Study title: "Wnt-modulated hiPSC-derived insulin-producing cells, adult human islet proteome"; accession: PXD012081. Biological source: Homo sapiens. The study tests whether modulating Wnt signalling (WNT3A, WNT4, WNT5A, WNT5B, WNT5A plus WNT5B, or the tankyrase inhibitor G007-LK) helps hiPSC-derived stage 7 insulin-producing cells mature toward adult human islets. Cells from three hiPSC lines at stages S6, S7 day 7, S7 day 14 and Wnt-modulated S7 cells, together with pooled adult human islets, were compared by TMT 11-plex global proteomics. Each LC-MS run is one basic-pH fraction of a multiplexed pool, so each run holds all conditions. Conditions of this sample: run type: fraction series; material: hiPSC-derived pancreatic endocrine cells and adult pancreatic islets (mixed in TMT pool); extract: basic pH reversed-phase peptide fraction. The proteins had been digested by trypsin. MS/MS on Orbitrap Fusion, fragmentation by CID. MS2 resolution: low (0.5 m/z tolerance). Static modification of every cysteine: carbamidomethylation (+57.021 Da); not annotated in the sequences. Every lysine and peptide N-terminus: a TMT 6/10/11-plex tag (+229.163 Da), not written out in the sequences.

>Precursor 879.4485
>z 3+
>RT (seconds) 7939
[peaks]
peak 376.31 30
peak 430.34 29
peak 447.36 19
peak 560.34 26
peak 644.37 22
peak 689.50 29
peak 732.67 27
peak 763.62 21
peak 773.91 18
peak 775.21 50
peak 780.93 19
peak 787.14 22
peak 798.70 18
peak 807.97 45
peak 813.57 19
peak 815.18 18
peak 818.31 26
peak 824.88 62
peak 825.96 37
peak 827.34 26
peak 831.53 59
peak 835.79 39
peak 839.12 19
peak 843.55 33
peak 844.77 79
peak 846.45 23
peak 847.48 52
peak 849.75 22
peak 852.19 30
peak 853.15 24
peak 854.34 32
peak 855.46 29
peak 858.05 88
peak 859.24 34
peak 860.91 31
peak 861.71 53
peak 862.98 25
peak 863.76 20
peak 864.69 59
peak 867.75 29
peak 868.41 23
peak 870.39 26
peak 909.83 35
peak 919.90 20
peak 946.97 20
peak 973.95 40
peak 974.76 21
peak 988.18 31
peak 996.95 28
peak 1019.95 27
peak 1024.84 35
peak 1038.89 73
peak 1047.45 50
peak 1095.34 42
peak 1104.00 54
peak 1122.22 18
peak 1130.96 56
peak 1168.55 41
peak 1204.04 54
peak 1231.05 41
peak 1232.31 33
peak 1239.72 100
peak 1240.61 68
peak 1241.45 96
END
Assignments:
1038.89: b(16)²⁺
824.88: y(12)²⁺
1130.96: b(18)²⁺
1104.00: y(17)²⁺
1047.45: y(16)²⁺
1168.55: y(18)²⁺
909.83: b(14)²⁺
376.31: y(1)
689.50: y(4)
996.95: y(15)²⁺
818.31: y(5)
560.34: y(3)
644.37: b(4)
447.36: y(2)
1122.22: b(18)-H2O²⁺
Rank 1: AELTSQESQISTYEEELAK with a sodium ion in place of a proton (+21.982 Da); the site is not settled [90%]
Protein match: Epidermal growth factor receptor substrate 15 (EPS15, P42566); Protein positions: 431-449; Measured neutral mass: 2635.324 Da